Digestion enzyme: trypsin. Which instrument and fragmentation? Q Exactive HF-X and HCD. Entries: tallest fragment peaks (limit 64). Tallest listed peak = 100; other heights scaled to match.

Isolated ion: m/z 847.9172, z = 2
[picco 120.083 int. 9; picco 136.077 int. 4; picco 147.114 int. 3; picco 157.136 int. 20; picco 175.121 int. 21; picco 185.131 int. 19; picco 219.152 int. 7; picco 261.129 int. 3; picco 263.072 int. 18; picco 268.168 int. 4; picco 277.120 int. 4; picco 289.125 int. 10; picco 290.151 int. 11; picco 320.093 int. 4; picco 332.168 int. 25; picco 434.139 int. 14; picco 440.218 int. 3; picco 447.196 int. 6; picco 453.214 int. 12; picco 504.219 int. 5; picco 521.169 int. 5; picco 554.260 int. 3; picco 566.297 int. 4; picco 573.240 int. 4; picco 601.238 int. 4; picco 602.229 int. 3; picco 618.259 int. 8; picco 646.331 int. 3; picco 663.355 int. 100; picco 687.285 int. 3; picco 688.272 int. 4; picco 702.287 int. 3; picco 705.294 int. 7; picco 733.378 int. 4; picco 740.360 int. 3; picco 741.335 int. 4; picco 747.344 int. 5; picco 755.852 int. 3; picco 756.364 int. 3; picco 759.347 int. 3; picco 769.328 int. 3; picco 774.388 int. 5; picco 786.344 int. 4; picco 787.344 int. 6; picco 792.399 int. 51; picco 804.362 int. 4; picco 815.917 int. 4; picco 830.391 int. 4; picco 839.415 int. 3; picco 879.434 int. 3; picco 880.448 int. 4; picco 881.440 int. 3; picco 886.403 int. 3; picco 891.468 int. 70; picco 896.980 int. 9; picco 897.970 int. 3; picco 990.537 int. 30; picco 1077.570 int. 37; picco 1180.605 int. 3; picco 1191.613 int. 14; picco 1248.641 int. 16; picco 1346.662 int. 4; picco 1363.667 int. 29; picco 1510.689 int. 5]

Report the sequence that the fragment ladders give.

For precursor m/z 847.9172 and charge 2+: neutral mass 1693.820 Da.

Beginning at water plus a proton (19.018), read the y ions from the C-terminus:
y1 175.121: +156.103 = R
y2 290.151: +115.030 = D
y3 453.214: +163.063 = Y
y4 566.297: +113.083 = L/I
y5 663.355: +97.058 = P
y6 792.399: +129.044 = E
y7 891.468: +99.069 = V
y8 990.537: +99.069 = V
y9 1077.570: +87.033 = S
y10 1191.613: +114.043 = N
y11 1248.641: +57.028 = G
y12 1363.667: +115.026 = D
y13 1510.689: +147.022 = M(+15.99)
Taking the last y ion from MH+ leaves 184.14 = possibly A + L/I (order not shown)

b series from the N-terminal end, starting value H+ (1.007):
b2 185.131: +184.124 = possibly A + L/I (order not shown)
b3 332.168: +147.037 = M(+15.99)
b4 447.196: +115.028 = D
b5 504.219: +57.023 = G
b6 618.259: +114.040 = N
b7 705.294: +87.035 = S
b8 804.362: +99.068 = V

The steps fix {184.124}M[+15.9949]DGNSVVEPLYDR, where a mass stands for residues that they leave open. Any L could be I.

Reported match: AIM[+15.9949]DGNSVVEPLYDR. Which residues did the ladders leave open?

184.124 = AI (calculated 184.121)
The whole peptide comes to 1693.798 Da, against 1693.820 measured.

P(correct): 99%
Assigned peaks: 136.077 -> immonium Y; 157.136 -> a2; 175.121 -> y1; 185.131 -> b2; 261.129 -> internal IM[+15.9949]; 263.072 -> internal M[+15.9949]D; 268.168 -> b3-CH4SO; 290.151 -> y2; 320.093 -> internal M[+15.9949]DG; 332.168 -> b3; 434.139 -> internal M[+15.9949]DGN; 440.218 -> b5-CH4SO; 447.196 -> b4; 453.214 -> y3; 504.219 -> b5; 554.260 -> b6-CH4SO; 566.297 -> y4; 601.238 -> b6-NH3; 618.259 -> b6; 646.331 -> y5-NH3; 663.355 -> y5; 687.285 -> b7-H2O; 688.272 -> b7-NH3; 705.294 -> b7; 747.344 -> y13-NH3++; 755.852 -> y13++; 774.388 -> y6-H2O; 787.344 -> b8-NH3; 792.399 -> y6; 804.362 -> b8; 815.917 -> parent-CH4SO++; 886.403 -> b9-NH3; 891.468 -> y7; 990.537 -> y8; 1077.570 -> y9; 1191.613 -> y10; 1248.641 -> y11; 1363.667 -> y12; 1510.689 -> y13